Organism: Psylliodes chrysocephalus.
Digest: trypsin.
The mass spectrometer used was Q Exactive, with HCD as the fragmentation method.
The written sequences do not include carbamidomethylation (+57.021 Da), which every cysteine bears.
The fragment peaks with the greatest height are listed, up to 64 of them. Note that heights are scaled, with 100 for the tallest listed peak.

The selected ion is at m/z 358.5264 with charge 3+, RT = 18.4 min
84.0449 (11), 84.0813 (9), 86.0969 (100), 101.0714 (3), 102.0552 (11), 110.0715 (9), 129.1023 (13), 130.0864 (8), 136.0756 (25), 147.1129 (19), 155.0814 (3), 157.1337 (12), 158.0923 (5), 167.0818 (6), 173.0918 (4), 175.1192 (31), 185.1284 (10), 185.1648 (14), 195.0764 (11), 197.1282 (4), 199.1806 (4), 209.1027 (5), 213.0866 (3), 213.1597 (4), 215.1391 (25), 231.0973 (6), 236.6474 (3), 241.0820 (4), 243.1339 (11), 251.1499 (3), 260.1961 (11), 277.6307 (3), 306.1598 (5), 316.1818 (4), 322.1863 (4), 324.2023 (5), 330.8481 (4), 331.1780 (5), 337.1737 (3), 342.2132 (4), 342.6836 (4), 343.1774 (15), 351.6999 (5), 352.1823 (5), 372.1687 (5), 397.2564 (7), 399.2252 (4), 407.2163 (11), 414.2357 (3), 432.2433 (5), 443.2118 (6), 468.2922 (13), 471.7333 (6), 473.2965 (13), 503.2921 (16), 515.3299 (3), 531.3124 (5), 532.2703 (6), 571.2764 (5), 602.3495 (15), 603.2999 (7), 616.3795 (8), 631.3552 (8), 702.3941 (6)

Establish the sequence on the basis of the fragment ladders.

The 3+ precursor ion, m/z 358.5264, has neutral mass 1072.557 Da.

y series, C-terminal residue first, counted from water plus a proton (19.018):
y1 147.1129: +128.0951 = K
y2 260.1961: +113.0832 = L/I
y3 397.2564: +137.0603 = H
y4 468.2922: +71.0358 = A
y5 631.3552: +163.0630 = Y
y6 702.3941: +71.0389 = A
Taking the last y ion from MH+ leaves 371.17 = a gap (residues unknown)

b series read N-terminus first; origin at a proton (1.007):
b2 243.1339: +242.1266 = a gap consistent with E + L/I, or K + N
b4 443.2118: +200.0779 = a gap consistent with A + E

Across the two ladders, b 243.1339 to the complement of y 702.3941: 129.04 = E

That gives (242.1266 Da)EAYAHLK; these steps do not settle the rest. L is written for L/I.

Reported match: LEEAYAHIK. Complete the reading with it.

Gap 242.1266 -> LE (242.127)
Whole peptide: calculated 1072.555 Da, measured 1072.557.

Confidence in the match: firm
Fragment matches:
84.0449,immonium E-H2O
84.0813,immonium K-NH3
86.0969,immonium L/I
102.0552,immonium E
110.0715,immonium H
129.1023,y1-H2O
130.0864,y1-NH3
136.0756,immonium Y
147.1129,y1
209.1027,internal-AH
215.1391,a2
243.1339,b2
251.1499,internal-HI
260.1961,y2
316.1818,y5(2+)
322.1863,internal-AHI
351.6999,y6(2+)
372.1687,internal-YAH
397.2564,y3
407.2163,y7-H2O(2+)
443.2118,b4
468.2922,y4
471.7333,y8-H2O(2+)
631.3552,y5
702.3941,y6